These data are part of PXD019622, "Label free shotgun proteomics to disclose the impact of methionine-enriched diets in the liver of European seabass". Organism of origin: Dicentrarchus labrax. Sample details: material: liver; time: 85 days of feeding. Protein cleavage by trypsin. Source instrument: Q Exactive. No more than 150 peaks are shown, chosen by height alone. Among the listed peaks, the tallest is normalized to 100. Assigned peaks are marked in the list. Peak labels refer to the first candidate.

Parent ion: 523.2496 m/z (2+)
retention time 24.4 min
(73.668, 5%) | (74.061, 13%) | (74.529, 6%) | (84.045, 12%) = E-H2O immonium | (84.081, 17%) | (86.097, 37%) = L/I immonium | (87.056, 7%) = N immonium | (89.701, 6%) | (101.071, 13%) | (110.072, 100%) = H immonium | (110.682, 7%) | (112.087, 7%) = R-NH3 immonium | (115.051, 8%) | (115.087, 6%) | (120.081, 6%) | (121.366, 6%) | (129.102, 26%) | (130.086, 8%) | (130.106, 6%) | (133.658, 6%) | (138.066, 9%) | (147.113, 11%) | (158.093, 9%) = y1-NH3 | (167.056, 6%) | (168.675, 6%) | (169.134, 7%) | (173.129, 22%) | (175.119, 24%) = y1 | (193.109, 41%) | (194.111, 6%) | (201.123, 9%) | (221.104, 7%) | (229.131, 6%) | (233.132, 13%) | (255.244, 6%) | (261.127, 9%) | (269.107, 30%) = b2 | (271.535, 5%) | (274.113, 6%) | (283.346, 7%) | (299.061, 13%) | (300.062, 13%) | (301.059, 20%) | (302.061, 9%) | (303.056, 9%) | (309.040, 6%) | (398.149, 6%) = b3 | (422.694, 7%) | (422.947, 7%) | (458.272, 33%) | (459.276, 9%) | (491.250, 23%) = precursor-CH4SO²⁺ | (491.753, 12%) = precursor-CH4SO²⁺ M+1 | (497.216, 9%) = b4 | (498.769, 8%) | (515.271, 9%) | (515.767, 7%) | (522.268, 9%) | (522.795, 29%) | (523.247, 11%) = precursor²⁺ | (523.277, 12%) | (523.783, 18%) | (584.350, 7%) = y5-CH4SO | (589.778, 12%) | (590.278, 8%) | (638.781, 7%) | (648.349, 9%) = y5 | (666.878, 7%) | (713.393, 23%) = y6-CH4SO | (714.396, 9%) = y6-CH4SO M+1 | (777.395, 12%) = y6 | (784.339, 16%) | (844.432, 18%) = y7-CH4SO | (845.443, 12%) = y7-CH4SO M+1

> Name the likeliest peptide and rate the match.
HMEVM(+15.99)INR, 98%